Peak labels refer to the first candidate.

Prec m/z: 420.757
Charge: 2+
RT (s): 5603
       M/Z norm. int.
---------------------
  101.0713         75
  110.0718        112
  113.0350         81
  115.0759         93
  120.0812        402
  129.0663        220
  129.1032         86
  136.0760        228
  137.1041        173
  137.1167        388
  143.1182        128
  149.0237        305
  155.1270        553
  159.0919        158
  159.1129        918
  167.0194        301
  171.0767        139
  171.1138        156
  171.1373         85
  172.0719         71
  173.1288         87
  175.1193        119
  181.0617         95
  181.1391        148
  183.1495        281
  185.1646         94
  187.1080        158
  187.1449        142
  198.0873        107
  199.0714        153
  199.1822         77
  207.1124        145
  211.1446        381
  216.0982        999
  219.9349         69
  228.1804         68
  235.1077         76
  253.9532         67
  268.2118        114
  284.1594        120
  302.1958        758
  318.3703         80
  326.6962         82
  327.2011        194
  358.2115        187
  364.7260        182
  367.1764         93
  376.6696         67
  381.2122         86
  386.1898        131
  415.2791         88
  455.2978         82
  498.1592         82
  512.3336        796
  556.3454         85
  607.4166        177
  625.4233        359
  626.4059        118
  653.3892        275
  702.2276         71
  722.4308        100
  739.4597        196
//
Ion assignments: 155.1270 y1 +K(+8.01), 302.1958 y2 +F, 415.2791 y3 +I, 512.3336 y4 +P, 625.4233 y5 +L, 739.4597 y6 +N, 216.0982 b2 +TN, 137.1167 y1-H2O, 722.4308 y6-NH3, 198.0873 b2-H2O, 199.0714 b2-NH3, 358.2115 PIF internal, 120.0812 F immonium
Candidates, best first: {"TNLPIFK(+8.01)": "99%"}
PTMs: a heavy SILAC label on K7
Formula: C34[13C]6H65N7[15N]2O10
Explained intensity: 41%
Cleavages seen: 6 of 6
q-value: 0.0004
Precursor neutral mass: 839.499 Da

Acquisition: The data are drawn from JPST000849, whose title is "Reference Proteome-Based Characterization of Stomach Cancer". Organism of origin: Homo sapiens. Quantitative proteomic characterization of stomach (gastric) cancer cell lines using a SILAC-labelled reference proteome as an internal standard. Several gastric cancer cell lines (SNU-1, SNU-5, SNU-16, MKN-45, MKN-74) were analysed with replicates and peptide fractionation. Recorded for this sample: strain: MKN-45; material: cells; health: stomach cancer; fraction: fraction 7. The peptides come from proteins digested with trypsin. Spectra were acquired by HCD fragmentation; the instrument was Q Exactive.